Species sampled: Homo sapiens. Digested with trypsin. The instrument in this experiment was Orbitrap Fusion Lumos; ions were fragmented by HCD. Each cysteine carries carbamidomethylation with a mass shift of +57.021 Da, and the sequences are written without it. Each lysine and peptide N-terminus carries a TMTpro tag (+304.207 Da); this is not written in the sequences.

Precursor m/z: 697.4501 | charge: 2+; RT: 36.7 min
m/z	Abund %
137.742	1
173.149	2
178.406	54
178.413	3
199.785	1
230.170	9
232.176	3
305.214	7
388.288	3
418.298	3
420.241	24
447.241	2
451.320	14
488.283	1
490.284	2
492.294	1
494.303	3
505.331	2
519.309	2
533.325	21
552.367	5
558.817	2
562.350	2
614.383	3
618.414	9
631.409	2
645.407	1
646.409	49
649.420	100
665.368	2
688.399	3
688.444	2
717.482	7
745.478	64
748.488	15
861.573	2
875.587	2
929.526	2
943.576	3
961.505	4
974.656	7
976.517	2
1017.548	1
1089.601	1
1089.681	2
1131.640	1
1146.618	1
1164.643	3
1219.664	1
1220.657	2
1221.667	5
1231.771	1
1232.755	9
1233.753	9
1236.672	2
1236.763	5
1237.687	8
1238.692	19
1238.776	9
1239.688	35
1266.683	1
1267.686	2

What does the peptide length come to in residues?
Length: 7 residues.

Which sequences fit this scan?
  VELVPTK [90%]

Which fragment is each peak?
* 305.21 = intact tag
* 451.32 = y1
* 505.33 = a2
* 533.33 = b2
* 552.37 = y2
* 618.41 = a3
* 631.41 = y3-H2O
* 646.41 = b3
* 649.42 = y3
* 688.44 = parent-H2O++
* 717.48 = a4
* 745.48 = b4
* 748.49 = y4
* 861.57 = y5
* 943.58 = b6

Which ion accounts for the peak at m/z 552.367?
The peak at m/z 552.367 comes from y2, that is, the last 2 residues (TK), charge 1+.